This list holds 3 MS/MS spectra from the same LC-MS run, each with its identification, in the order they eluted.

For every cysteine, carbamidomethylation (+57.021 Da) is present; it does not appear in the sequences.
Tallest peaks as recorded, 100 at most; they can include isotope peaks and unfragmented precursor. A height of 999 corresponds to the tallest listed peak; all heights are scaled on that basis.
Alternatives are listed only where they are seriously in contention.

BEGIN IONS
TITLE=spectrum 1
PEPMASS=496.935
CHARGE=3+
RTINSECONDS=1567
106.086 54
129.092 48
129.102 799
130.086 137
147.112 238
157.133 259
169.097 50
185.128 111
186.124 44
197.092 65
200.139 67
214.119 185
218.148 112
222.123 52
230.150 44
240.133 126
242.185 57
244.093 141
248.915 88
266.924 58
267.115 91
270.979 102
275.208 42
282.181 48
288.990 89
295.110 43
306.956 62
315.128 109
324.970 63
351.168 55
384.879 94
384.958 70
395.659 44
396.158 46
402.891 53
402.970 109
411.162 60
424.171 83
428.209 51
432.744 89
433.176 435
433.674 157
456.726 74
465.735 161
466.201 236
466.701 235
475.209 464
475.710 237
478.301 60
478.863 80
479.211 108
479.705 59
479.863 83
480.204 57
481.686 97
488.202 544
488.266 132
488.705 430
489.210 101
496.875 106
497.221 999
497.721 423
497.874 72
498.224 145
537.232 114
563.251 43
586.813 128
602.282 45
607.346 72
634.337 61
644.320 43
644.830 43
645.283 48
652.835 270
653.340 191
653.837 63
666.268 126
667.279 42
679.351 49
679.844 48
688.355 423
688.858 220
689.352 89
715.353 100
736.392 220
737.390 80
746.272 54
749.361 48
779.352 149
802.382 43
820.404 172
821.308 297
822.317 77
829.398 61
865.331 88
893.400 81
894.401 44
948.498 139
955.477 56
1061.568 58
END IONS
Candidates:
  LADQLKADEETKK - 99%
Peak labels: 129.10 -> y1-H2O, 688.36 -> y12²⁺, 652.84 -> y11²⁺, 157.13 -> a2, 147.11 -> y1, 688.86 -> y12²⁺ 13C, 653.34 -> y11²⁺ 13C, 820.40 -> y7, 948.50 -> y8, 130.09 -> y1-NH3, 488.27 -> y4-NH3, 586.81 -> y10-NH3²⁺, 185.13 -> b2, 315.13 -> int ADQ, 653.84 -> y11²⁺ 13C2, 634.34 -> y5, 1061.57 -> y9, 428.21 -> b4, 679.35 -> y12-H2O²⁺, 749.36 -> y6, 679.84 -> y12-NH3²⁺, 802.38 -> y7-H2O, 644.32 -> y11-NH3²⁺, 275.21 -> y2

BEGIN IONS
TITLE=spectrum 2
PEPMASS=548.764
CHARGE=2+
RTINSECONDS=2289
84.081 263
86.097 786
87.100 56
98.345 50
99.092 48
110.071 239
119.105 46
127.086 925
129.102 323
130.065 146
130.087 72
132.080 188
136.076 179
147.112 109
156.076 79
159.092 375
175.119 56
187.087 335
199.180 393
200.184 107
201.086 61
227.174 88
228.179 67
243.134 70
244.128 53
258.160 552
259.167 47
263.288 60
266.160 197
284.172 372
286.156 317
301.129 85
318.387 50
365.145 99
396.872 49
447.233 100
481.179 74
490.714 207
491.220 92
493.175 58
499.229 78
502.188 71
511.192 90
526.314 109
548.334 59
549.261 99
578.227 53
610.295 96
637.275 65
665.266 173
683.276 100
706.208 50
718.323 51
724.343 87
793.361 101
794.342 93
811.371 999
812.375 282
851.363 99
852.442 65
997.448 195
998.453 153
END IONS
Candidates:
  VWSNYYHK - 99%
Peak labels: 811.37 -> y6, 258.16 -> a2, 159.09 -> imm W, 284.17 -> y2, 129.10 -> y1-H2O, 286.16 -> b2, 812.38 -> y6 13C, 84.08 -> imm K-NH3, 110.07 -> imm H, 490.71 -> y7-NH3²⁺, 266.16 -> y2-H2O, 997.45 -> y7, 136.08 -> imm Y, 998.45 -> y7 13C, 147.11 -> y1, 793.36 -> y6-H2O, 447.23 -> y3, 365.15 -> int SNY, 610.30 -> y4, 794.34 -> y6-NH3, 491.22 -> y7-NH3²⁺ 13C, 724.34 -> y5, 301.13 -> int YH, 499.23 -> y7²⁺, 130.09 -> y1-NH3

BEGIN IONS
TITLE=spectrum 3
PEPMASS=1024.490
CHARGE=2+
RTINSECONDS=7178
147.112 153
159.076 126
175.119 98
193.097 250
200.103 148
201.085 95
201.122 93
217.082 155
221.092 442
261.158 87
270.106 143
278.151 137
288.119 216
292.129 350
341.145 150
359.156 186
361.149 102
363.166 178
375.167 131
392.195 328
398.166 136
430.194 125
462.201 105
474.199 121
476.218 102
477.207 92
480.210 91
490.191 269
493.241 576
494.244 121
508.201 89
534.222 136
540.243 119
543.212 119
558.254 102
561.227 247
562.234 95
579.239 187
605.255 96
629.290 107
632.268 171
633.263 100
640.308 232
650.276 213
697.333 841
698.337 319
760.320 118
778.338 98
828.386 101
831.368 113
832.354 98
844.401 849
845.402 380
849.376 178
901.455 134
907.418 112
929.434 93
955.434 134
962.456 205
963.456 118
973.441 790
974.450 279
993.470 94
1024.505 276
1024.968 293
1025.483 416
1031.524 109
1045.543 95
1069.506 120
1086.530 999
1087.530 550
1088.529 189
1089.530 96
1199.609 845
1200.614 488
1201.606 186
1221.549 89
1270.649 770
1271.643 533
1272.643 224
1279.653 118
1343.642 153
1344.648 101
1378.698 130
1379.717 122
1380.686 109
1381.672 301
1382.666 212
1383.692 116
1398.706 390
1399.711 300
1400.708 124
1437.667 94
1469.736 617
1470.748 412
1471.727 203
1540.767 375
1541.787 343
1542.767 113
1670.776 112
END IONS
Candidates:
  GYASEAAQAILEFGFTNMK - 99%
Peak labels: 1086.53 -> y9, 844.40 -> y7, 1199.61 -> y10, 697.33 -> y6, 973.44 -> y8, 1270.65 -> y11, 1469.74 -> y13, 493.24 -> y4, 1087.53 -> y9 13C, 1271.64 -> y11 13C, 1200.61 -> y10 13C, 221.09 -> b2, 1470.75 -> y13 13C, 1398.71 -> y12, 845.40 -> y7 13C, 1540.77 -> y14, 292.13 -> b3, 392.20 -> y3, 698.34 -> y6 13C, 1381.67 -> y12-NH3, 1399.71 -> y12 13C, 974.45 -> y8 13C, 490.19 -> b5-H2O, 193.10 -> a2, 561.23 -> b6-H2O, 640.31 -> y5, 1272.64 -> y11 13C2, 288.12 -> int ASE, 650.28 -> b7, 1382.67 -> y12-NH3 13C, 962.46 -> b10, 1088.53 -> y9 13C2, 579.24 -> b6, 359.16 -> int ASEA, 363.17 -> int FTN, 849.38 -> b9, 632.27 -> b7-H2O, 217.08 -> int SE, 147.11 -> y1, 200.10 -> int AQ, 270.11 -> int ASE-H2O, 278.15 -> y2, 955.43 -> y8-H2O, 375.17 -> y3-NH3, 159.08 -> int AS, 1400.71 -> y12 13C2, 494.24 -> y4 13C, 1069.51 -> y9-NH3, 760.32 -> b8-H2O, 963.46 -> b10 13C, 831.37 -> b9-H2O, 1380.69 -> y12-H2O, 476.22 -> y4-NH3, 361.15 -> b4-H2O, 832.35 -> b9-NH3, 778.34 -> b8, 1089.53 -> y9 13C3, 562.23 -> b6-H2O 13C, 201.09 -> int EA, 480.21 -> a5, 508.20 -> b5

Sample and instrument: Taxon: Bacillus atrophaeus ATCC 9372. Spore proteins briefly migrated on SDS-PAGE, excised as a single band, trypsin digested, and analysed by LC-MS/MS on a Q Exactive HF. Recorded for this sample: strain: ATCC 9372; material: spores; extract: SDS-PAGE single band, trypsin digest. Digestion protease: trypsin. Acquired on Q Exactive HF.